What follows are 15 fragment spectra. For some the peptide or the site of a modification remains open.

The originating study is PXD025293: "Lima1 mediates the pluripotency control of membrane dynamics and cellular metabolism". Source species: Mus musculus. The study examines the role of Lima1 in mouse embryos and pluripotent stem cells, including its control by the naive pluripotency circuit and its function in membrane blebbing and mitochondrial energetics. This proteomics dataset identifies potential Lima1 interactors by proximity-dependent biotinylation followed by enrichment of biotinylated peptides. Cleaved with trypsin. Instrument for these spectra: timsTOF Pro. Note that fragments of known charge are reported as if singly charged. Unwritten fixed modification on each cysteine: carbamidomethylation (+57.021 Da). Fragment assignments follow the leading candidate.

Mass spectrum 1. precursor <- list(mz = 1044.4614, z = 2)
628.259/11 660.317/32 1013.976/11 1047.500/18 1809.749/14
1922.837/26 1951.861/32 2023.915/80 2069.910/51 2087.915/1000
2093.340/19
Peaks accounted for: 660.317 [y5], 628.259 [b5], 1809.749 [b16], 1922.837 [b17], 2087.915 [precursor]
Shortlist:
- HHHTDGAYFGTGFPHM(+15.99)LF | 0.50

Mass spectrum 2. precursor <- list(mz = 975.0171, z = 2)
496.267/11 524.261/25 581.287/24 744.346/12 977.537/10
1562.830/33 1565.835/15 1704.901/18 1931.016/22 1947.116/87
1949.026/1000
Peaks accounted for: 1562.830 [y14], 1704.901 [y16], 524.261 [b5], 581.287 [b6], 744.346 [b7], 496.267 [a5], 1949.026 [precursor]
Shortlist:
- PFAAHGYGAFLTLSILDR | 0.90

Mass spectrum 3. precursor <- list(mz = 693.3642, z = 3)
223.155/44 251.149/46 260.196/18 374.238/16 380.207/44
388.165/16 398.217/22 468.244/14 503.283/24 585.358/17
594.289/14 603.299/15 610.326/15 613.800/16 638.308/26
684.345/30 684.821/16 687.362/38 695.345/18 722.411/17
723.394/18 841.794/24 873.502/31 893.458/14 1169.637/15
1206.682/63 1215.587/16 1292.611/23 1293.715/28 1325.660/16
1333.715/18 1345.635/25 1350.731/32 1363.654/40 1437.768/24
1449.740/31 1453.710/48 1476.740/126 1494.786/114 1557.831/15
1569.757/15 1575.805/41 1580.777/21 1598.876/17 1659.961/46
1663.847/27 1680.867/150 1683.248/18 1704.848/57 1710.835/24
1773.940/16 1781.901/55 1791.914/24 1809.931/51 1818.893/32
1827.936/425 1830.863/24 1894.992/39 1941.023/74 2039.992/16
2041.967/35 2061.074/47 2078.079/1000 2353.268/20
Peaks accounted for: 260.196 [y2], 374.238 [y3], 503.283 [y4], 873.502 [y8], 1206.682 [y11], 1293.715 [y12], 1350.731 [y13], 1437.768 [y14], 1494.786 [y15], 1680.867 [y16], 1827.936 [y17], 1941.023 [y18], 251.149 [b2], 398.217 [b3], 603.299 [b11++], 1292.611 [b12], 1363.654 [b13], 1476.740 [b14], 1575.805 [b15], 1704.848 [b16], 1818.893 [b17], 1333.715 [y13-NH3], 1663.847 [y16-NH3], 1809.931 [y17-H2O], 380.207 [b3-H2O], 594.289 [b11-H2O++], 1345.635 [b13-H2O], 223.155 [a2], 687.362 [precursor-H2O+++], 2078.079 [precursor]
Shortlist:
- HIFWGSGSHT(-18.01)LSALVENLK | 0.75
- HIFWGSGS(-18.01)HTLSALVENLK | 0.10

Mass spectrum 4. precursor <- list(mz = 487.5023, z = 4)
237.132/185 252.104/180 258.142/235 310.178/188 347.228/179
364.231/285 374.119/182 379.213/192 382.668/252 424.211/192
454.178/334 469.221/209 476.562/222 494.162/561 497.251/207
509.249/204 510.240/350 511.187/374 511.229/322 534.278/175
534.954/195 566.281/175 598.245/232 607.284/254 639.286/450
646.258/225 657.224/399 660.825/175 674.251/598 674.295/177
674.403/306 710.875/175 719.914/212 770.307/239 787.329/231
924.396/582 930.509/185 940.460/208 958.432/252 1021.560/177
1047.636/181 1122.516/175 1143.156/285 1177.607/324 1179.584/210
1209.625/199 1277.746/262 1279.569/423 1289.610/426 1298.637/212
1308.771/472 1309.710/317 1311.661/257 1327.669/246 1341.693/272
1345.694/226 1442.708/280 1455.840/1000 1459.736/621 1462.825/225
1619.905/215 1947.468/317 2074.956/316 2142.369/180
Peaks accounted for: 930.509 [y7], 534.278 [y8++], 237.132 [b2], 510.240 [b4], 639.286 [b5], 509.249 [b8++], 258.142 [y2-H2O], 1177.607 [y9-H2O], 710.875 [y11-NH3++]
Shortlist:
- HVSWELQHYHQLLEK | 0.70

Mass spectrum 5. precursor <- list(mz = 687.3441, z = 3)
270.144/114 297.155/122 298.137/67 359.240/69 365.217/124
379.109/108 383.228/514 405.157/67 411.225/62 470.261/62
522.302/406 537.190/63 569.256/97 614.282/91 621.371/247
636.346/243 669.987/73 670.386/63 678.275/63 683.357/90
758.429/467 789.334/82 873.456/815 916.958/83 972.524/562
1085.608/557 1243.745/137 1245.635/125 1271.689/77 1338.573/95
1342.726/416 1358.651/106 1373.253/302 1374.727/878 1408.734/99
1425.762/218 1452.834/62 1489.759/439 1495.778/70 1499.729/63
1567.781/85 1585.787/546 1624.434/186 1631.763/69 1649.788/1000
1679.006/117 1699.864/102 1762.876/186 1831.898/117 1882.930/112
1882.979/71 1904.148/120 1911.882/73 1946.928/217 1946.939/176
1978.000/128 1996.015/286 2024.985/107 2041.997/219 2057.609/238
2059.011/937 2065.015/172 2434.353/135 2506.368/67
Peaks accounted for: 359.240 [y3], 522.302 [y4], 621.371 [y5], 758.429 [y6], 873.456 [y7], 972.524 [y8], 1085.608 [y9], 1271.689 [y10], 636.346 [y10++], 1342.726 [y11], 1489.759 [y12], 1649.788 [y13], 1762.876 [y14], 1946.928 [y16], 298.137 [b3], 411.225 [b4], 1425.762 [y12-CH4SO], 1585.787 [y13-CH4SO], 1831.898 [y15-H2O], 1882.930 [y16-CH4SO], 270.144 [a3], 383.228 [a4], 379.109 [int. CM(+15.99)A], 405.157 [int. M(+15.99)AW]
Shortlist:
- LN(-17.03)SLCM(+15.99)AWLVDHVYAIR | 0.50

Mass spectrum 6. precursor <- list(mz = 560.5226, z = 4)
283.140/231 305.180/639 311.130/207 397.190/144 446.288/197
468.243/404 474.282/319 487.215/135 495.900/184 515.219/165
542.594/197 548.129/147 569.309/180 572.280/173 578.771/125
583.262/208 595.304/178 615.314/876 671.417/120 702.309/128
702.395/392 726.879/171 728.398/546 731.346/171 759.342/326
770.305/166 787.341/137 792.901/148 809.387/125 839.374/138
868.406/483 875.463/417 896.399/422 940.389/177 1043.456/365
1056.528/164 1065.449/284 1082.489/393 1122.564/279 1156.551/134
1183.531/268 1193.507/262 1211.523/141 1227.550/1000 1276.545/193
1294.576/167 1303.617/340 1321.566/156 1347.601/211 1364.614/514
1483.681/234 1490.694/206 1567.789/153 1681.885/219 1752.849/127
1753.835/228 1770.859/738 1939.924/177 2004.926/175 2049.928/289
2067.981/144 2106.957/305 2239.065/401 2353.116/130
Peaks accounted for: 305.180 [y3], 468.243 [y4], 615.314 [y5], 728.398 [y6], 875.463 [y7], 792.901 [y13++], 1770.859 [y15], 283.140 [b3], 770.305 [b7], 1227.550 [b11], 1364.614 [b12], 726.879 [y12-NH3++], 1752.849 [y15-H2O], 1939.924 [y16-NH3], 2067.981 [y17-NH3], 1753.835 [b15-H2O], 2239.065 [precursor]
Shortlist:
- AT(-18.01)QWGEDGRPFHFLFYTGK | 0.60
- ATQWGE(-18.01)DGRPFHFLFYTGK | 0.25

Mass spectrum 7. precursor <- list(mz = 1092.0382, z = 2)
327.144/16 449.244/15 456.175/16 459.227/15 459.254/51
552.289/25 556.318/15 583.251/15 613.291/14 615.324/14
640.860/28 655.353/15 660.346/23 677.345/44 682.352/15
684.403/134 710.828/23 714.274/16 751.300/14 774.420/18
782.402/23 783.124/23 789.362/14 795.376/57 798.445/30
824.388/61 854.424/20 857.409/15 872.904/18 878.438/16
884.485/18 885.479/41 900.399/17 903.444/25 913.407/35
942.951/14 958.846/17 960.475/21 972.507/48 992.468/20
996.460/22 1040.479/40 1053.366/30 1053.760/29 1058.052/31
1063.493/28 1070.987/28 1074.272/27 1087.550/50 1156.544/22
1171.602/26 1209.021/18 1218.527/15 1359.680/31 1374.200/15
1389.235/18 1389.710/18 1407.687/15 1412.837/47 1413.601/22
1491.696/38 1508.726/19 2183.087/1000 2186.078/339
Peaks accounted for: 684.403 [y6], 798.445 [y7], 885.479 [y8], 972.507 [y9], 1171.602 [y11], 1359.680 [y13], 677.345 [b6], 824.388 [b7], 459.227 [b4-H2O]
Shortlist:
- SLFESIM(+15.99)STQASSNPNNVLK | 0.90

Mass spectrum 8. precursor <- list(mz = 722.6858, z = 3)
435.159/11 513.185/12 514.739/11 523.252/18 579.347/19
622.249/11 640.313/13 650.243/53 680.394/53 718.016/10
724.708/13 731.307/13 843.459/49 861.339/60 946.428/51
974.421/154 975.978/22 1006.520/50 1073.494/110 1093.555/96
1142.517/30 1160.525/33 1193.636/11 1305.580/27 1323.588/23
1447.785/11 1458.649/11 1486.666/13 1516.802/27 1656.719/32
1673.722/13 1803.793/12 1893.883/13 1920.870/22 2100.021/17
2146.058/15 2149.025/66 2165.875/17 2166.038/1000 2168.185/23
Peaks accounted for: 579.347 [y5], 680.394 [y6], 843.459 [y7], 1006.520 [y8], 1093.555 [y9], 1516.802 [y13], 975.978 [y16++], 513.185 [b4], 650.243 [b5], 861.339 [b7], 974.421 [b8], 1073.494 [b9], 1160.525 [b10], 1323.588 [b11], 1920.870 [b16], 1142.517 [b10-H2O], 1305.580 [b11-H2O], 1656.719 [b14-H2O], 1803.793 [b15-H2O], 622.249 [a5], 946.428 [a8], 2166.038 [precursor]
Shortlist:
- SQCHHPNIVSYYTSFVVK | 0.99

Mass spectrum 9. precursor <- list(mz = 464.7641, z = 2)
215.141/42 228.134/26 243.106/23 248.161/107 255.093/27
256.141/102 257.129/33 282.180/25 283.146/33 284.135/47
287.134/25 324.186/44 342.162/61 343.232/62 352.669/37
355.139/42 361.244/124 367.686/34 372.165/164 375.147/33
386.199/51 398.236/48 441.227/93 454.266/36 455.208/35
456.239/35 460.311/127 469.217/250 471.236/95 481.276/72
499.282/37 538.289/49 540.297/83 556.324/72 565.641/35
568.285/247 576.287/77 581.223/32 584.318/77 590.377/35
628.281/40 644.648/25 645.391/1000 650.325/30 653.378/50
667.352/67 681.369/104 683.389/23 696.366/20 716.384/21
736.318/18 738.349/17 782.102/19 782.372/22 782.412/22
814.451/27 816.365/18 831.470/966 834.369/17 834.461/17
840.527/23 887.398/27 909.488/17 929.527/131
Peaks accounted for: 248.161 [y2], 361.244 [y3], 460.311 [y4], 645.391 [y6], 831.470 [y7], 284.135 [b2], 469.217 [b4], 568.285 [b5], 681.369 [b6], 782.412 [b7], 343.232 [y3-H2O], 256.141 [a2], 653.378 [a6], 228.134 [int. QV], 372.165 [int. WGQ], 398.236 [int. GQVL], 471.236 [int. WGQV]
Shortlist:
- PWGQVLTK | 0.99

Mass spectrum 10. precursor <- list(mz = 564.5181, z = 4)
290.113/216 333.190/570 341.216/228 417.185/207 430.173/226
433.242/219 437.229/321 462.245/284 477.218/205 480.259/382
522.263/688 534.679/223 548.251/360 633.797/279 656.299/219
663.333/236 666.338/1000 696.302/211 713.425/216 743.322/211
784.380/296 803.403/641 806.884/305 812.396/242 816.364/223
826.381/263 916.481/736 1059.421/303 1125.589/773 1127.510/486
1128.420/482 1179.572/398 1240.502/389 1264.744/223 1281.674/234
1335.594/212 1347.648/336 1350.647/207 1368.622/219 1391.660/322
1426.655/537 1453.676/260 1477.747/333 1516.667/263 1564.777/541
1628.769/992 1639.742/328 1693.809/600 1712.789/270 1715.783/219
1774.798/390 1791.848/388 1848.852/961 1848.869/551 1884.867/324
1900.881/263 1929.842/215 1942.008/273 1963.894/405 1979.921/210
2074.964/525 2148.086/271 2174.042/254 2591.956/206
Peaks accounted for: 333.190 [y2], 480.259 [y3], 666.338 [y4], 803.403 [y5], 916.481 [y6], 1628.769 [y12], 1791.848 [y13], 1848.869 [y14], 1963.894 [y15], 1240.502 [b10], 1477.747 [y11-CH4SO], 1564.777 [y12-CH4SO], 1774.798 [y13-NH3], 2074.964 [y16-NH3], 696.302 [b6-H2O], 341.216 [int. QVI], 437.229 [int. IHW]
Shortlist:
- YKN(+0.98)GYSM(+15.99)NHQVIHWFWK | 0.85

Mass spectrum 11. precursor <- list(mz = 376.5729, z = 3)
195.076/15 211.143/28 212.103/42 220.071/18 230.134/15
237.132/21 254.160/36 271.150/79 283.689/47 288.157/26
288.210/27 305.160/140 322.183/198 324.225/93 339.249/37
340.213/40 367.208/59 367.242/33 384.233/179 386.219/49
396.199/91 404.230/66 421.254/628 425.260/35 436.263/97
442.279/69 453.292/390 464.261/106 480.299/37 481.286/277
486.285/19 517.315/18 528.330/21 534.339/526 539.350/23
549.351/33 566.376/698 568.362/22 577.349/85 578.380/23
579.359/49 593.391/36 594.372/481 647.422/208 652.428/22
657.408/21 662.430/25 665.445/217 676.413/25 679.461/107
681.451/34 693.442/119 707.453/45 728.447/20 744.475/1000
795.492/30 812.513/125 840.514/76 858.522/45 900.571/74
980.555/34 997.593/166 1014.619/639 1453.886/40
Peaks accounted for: 322.183 [y2], 421.254 [y3], 534.339 [y4], 647.422 [y5], 744.475 [y6], 900.571 [y7], 1014.619 [y8], 384.233 [b3], 481.286 [b4], 594.372 [b5], 707.453 [b6], 305.160 [y2-NH3], 404.230 [y3-NH3], 517.315 [y4-NH3], 442.279 [y7-NH3++], 997.593 [y8-NH3], 367.208 [b3-NH3], 464.261 [b4-NH3], 577.349 [b5-NH3], 453.292 [a4], 566.376 [a5], 679.461 [a6], 211.143 [int. PI], 254.160 [int. RP], 271.150 [int. NR], 324.225 [int. PII], 367.242 [int. RPI]
Shortlist:
- INRPIIVFR | 0.99

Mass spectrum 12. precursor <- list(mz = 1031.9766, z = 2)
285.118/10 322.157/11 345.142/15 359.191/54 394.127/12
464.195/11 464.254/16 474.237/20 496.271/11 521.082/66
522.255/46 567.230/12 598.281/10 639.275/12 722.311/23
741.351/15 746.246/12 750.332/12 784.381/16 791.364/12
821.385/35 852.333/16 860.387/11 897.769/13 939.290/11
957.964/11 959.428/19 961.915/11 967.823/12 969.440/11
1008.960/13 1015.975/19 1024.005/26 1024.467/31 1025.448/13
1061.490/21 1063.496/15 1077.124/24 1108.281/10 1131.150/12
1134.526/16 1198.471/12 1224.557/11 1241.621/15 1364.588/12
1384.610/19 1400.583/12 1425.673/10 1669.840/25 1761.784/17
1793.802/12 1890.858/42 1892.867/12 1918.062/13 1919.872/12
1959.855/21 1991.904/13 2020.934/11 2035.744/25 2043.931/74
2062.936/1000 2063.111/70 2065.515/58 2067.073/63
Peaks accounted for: 359.191 [y3], 522.255 [y4], 784.381 [y6], 1061.490 [y8], 1224.557 [y9], 1890.858 [y15], 1991.904 [y16], 639.275 [b6], 474.237 [b5-H2O], 722.311 [b7-H2O], 821.385 [b8-H2O], 2062.936 [precursor]
Shortlist:
- ATVGYM(+15.99)TVYNYYVYPDK | 0.90

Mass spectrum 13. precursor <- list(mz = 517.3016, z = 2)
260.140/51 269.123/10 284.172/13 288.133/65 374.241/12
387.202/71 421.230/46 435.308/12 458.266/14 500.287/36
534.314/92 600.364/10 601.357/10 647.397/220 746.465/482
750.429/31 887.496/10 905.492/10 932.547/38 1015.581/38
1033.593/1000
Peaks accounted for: 284.172 [y2], 421.230 [y3], 534.314 [y4], 647.397 [y5], 746.465 [y6], 932.547 [y7], 288.133 [b2], 387.202 [b3], 500.287 [b4], 750.429 [b6], 458.266 [y7-NH3++], 260.140 [a2], 1033.593 [precursor]
Shortlist:
- TWVILHHK | 0.99

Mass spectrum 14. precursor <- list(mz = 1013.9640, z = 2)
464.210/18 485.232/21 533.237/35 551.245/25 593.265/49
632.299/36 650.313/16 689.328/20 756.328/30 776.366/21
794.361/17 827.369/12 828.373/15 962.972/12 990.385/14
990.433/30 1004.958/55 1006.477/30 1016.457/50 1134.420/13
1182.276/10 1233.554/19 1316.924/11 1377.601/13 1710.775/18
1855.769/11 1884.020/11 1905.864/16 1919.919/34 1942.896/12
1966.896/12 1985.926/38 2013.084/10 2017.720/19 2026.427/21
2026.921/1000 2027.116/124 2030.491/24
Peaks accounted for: 593.265 [y5], 756.328 [y6], 827.369 [y7], 990.433 [y8], 1233.554 [y11], 1377.601 [y13], 1710.775 [y16], 464.210 [b5], 551.245 [b6], 650.313 [b7], 794.361 [b9], 533.237 [b6-H2O], 632.299 [b7-H2O], 689.328 [b8-H2O], 1004.958 [precursor-H2O++], 2026.921 [precursor]
Shortlist:
- SGTAFSVGSGSVYAYGVM(+15.99)DR | 0.90

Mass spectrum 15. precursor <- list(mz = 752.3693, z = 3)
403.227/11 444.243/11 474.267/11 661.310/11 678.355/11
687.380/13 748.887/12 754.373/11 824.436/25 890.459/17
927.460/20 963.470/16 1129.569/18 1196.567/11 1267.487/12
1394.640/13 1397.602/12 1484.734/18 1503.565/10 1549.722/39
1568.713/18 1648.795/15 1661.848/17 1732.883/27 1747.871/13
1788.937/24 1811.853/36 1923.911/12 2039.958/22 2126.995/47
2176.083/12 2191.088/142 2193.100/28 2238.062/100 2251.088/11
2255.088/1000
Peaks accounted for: none made
Shortlist: none found